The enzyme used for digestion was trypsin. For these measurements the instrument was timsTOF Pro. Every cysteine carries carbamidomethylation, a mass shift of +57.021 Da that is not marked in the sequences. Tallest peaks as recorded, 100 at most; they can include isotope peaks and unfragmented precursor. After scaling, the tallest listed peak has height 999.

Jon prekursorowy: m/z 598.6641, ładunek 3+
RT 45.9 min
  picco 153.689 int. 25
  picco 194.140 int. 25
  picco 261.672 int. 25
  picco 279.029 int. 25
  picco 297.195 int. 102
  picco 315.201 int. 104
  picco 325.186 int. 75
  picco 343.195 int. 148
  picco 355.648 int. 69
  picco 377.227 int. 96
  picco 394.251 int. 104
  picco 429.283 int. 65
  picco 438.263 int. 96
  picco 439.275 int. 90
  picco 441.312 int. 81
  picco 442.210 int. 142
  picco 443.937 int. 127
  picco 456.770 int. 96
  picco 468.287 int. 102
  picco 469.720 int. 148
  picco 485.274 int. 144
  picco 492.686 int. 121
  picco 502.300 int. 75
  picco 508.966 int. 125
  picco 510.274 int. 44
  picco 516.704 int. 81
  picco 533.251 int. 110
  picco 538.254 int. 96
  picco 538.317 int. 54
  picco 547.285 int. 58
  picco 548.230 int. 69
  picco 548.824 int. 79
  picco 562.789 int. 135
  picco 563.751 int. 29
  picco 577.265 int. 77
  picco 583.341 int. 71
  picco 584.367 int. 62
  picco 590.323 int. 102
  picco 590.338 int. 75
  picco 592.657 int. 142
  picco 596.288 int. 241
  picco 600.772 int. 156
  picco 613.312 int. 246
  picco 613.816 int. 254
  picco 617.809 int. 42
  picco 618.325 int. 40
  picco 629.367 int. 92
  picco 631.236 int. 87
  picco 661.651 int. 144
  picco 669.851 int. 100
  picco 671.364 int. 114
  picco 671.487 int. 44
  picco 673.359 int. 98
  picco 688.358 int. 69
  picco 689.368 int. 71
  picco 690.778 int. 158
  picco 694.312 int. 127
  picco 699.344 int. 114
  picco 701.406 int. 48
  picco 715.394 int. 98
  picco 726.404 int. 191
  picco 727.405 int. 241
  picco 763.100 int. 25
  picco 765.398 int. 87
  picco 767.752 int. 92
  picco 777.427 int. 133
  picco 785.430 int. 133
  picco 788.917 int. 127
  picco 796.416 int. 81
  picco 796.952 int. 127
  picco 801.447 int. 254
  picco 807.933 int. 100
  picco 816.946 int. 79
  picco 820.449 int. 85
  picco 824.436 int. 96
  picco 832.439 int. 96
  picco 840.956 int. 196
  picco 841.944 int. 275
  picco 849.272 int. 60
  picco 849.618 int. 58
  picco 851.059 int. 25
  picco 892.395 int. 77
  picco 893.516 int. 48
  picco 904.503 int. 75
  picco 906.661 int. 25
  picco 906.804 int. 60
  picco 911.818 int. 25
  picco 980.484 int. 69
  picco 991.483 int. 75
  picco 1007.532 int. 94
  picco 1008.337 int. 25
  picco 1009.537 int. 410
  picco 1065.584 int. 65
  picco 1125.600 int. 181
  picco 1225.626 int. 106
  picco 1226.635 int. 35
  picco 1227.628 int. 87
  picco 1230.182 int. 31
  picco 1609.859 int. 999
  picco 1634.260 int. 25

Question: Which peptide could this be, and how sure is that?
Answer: LAGTLITDAHLADVLDR
Confidence: almost certain

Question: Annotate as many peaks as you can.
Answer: a4 (315.201) | b4-18 (325.186) | b4 (343.195) | b5-18 (438.263) | y4-17 (485.274) | y4 (502.300) | y10(2+) (562.789) | prec-18(3+) (592.657) | y11(2+) (613.312) | y11(2+) 13C (613.816) | y12(2+) (669.851) | y6 (688.358) | y13(2+) (726.404) | b8 (785.430) | y15-18(2+) (796.416) | y7 (801.447) | y16-17(2+) (832.439) | y16(2+) (840.956) | y9 (1009.537) | y11 (1225.626) | y11 13C (1226.635) | y15 (1609.859)

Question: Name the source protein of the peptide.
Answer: Dihydrofolate synthase/folylpolyglutamate synthase (CCNA_03655, A0A0H3CDY1), residues 91 to 107.